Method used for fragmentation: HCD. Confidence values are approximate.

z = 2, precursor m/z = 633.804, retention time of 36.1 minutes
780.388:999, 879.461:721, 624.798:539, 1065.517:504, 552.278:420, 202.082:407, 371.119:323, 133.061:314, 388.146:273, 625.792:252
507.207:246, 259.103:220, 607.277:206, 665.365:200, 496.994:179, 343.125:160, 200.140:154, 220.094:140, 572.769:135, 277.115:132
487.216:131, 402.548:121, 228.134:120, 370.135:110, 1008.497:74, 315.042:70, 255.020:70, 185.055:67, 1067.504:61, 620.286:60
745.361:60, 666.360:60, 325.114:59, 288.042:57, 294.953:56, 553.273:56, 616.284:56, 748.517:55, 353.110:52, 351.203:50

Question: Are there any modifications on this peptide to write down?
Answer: Nope.

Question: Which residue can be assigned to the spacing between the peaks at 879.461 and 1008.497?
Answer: Spacing 129.036 -> glutamate (E), residue mass 129.043.

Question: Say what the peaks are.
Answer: 185.055 (b2-NH3), 202.082 (b2), 259.103 (b3), 351.203 (y3), 370.135 (b4-H2O), 371.119 (b4-NH3), 388.146 (b4), 487.216 (b5), 552.278 (y5), 624.798 (precursor-H2O++), 665.365 (y6), 780.388 (y7), 879.461 (y8), 1008.497 (y9), 1065.517 (y10)

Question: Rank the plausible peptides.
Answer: SNGEVDISNGFK
Confidence: 99%
Runners-up: none

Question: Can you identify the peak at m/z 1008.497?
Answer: m/z 1008.497 is y9: the last 9 residues (EVDISNGFK), charge 1+.